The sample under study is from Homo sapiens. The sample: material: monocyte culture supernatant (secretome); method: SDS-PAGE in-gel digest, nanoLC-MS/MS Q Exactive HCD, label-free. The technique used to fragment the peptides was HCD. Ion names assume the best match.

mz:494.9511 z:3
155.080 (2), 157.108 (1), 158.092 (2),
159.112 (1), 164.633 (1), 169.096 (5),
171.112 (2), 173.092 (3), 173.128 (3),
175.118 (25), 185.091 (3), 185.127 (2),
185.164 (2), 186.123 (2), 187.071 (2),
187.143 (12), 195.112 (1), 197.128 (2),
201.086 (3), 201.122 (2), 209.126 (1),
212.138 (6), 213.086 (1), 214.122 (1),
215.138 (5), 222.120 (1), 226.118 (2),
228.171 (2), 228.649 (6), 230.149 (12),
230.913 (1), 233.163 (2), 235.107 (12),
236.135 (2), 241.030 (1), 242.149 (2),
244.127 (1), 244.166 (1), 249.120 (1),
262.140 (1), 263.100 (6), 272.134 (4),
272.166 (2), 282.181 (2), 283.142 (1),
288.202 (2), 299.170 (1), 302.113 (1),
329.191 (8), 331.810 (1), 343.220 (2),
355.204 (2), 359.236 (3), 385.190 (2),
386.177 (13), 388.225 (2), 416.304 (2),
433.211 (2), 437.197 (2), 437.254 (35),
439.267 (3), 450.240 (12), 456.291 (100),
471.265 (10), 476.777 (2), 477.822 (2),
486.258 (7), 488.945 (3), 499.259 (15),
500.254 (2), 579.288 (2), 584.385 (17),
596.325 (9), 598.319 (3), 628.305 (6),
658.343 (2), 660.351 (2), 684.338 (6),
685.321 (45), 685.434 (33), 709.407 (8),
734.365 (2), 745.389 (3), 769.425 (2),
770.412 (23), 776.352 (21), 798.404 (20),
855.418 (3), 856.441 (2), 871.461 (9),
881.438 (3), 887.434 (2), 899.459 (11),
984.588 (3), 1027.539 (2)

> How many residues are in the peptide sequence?
Peptide length = 13 residues.

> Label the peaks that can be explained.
{"y1-18": 157.108, "y1-17": 158.092, "int. PA": 169.096, "int. GI": 171.112, "y1": 175.118, "int. AI": 185.127, "int. Q[Deamidated]G": 187.071, "int. IT-28": 187.143, "int. IT-18": 197.128, "int. TK-18": 212.138, "int. IT": 215.138, "y4(2+)": 228.649, "int. TK": 230.149, "b2": 272.134, "int. PAI": 282.181, "y2": 288.202, "y6(2+)": 343.220, "y3": 359.236, "b3": 386.177, "y4-17": 439.267, "y4": 456.291, "a4": 471.265, "precursor-18(3+)": 488.945, "b4": 499.259, "y5": 584.385, "b11(2+)": 598.319, "b5": 628.305, "b6": 685.321, "y6": 685.434, "a7": 770.412, "b7": 798.404, "a8": 871.461, "b8-18": 881.438, "b8": 899.459, "y9": 984.588, "b9": 1027.539}

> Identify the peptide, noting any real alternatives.
RDNIQ[Deamidated]GITKPAIR [very strong]

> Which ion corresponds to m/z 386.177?
The ion b3 gives the peak at m/z 386.177; it corresponds to the first 3 residues (RDN), charge 1+.

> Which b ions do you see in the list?
b2, b3, b4, b5, b6, b7, b8, b9 and b11.

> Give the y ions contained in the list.
y1, y2, y3, y4, y5, y6 and y9.

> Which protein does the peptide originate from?
Histone H4 (H4C1, P62805), residues 24 to 36.